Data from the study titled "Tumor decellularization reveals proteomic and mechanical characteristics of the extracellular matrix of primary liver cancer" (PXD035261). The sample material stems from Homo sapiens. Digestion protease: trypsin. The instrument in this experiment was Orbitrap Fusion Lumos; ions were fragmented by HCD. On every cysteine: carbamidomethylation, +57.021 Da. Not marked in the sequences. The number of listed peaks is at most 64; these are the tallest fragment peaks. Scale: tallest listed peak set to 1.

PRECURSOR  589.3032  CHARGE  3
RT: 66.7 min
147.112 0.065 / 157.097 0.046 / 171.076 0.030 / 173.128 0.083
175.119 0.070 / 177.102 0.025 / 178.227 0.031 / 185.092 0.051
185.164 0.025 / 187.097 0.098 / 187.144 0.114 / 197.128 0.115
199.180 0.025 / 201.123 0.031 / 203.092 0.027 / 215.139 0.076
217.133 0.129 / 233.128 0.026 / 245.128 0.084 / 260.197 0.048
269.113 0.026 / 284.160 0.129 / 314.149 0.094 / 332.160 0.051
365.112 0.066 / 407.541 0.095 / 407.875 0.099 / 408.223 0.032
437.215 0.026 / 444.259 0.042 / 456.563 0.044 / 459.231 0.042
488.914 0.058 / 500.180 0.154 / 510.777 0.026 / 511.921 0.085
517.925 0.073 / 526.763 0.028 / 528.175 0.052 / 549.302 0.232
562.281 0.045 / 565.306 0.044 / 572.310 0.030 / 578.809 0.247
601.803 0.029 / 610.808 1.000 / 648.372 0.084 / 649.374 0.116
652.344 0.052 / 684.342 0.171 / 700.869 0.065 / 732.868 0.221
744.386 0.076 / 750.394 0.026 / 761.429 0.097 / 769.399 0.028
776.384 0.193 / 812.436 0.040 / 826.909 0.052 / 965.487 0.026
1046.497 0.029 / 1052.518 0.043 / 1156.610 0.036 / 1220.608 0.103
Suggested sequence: LTSPFPASGM(ox)PVKFDR
Posterior probability: 0.99
Molecular formula: C80H124N20O23S
Monoisotopic mass: 1764.8869 Da
Intensity explained: 66%
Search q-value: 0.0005
Species: Homo sapiens
Precursor neutral mass: 1764.888 Da
Specificity: one end was not made by the enzyme
Residues the ladder does not order: G9-M10, P11-V12, F14-D15
Assigned peaks: [(157.097, "internal SP-CO"), (175.119, "y1"), (185.092, "internal SP"), (187.144, "a2"), (197.128, "b2-H2O"), (215.139, "b2"), (217.133, "internal PF-CO"), (245.128, "internal PF"), (284.160, "b3-H2O"), (314.149, "internal SPF-H2O"), (332.160, "internal SPF"), (437.215, "y3"), (488.914, "y13³⁺"), (517.925, "y14³⁺"), (526.763, "y9²⁺"), (562.281, "y10²⁺"), (565.306, "y4"), (578.809, "y11-CH4SO²⁺"), (601.803, "y11-H2O²⁺"), (610.808, "y11²⁺"), (652.344, "y12-CH4SO²⁺"), (684.342, "y12²⁺"), (700.869, "y13-CH4SO²⁺"), (732.868, "y13²⁺"), (744.386, "y14-CH4SO²⁺"), (761.429, "y6"), (776.384, "y14²⁺"), (826.909, "y15²⁺"), (965.487, "y8"), (1052.518, "y9"), (1156.610, "y11-CH4SO"), (1220.608, "y11")]